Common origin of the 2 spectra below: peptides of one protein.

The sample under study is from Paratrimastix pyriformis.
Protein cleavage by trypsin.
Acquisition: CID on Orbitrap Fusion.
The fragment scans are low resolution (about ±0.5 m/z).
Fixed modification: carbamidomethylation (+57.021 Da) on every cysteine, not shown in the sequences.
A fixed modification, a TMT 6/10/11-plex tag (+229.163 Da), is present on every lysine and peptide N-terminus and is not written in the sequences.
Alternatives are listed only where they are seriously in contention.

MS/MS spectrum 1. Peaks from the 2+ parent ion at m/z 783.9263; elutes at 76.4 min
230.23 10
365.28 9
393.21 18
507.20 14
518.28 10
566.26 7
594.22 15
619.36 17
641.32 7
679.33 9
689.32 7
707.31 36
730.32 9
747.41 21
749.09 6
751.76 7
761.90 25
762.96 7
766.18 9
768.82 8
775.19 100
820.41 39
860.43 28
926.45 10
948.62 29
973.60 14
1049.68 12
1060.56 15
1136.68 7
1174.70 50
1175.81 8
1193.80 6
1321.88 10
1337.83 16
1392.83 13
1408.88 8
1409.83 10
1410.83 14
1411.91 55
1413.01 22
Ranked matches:
1) YNSLLQTSGQAR, 0.99
Ion assignments: 775.19 precursor-H2O++; 1174.70 y11; 820.41 b5; 707.31 b4; 948.62 b6; 860.43 y8; 747.41 y7; 393.21 b1; 619.36 y6; 594.22 b3; 1060.56 y10; 973.60 y9; 507.20 b2; 1392.83 b11; 1049.68 b7; 518.28 y5; 1321.88 b10; 365.28 a1; 679.33 a4; 730.32 y7-NH3; 1136.68 b8; 566.26 a3; 689.32 b4-H2O; 1193.80 b9

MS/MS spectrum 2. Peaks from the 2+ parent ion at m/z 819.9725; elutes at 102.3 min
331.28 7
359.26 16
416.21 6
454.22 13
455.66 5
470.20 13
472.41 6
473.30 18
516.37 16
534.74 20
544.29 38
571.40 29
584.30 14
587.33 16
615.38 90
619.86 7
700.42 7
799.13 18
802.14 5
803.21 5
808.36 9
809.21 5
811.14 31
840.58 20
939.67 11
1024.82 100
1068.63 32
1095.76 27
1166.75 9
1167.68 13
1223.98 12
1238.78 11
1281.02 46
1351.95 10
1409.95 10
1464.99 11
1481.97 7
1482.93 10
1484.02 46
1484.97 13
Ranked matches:
1) EGGAAPQVEVALLR, 0.99
Ion assignments: 1024.82 y9; 615.38 b5; 1281.02 y13; 544.29 b4; 1068.63 b9; 811.14 precursor-H2O++; 571.40 y5; 1095.76 y10; 840.58 b7; 473.30 b3; 516.37 a4; 359.26 b1; 587.33 a5; 584.30 y11++; 1167.68 b10; 1223.98 y12; 1238.78 b11; 1464.99 b13; 939.67 b8; 1351.95 b12; 1166.75 y11; 700.42 y6; 331.28 a1; 416.21 b2; 472.41 y4

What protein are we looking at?
Linear gramicidin synthase subunit C (PAPYR_2616, A0ABQ8UQN4).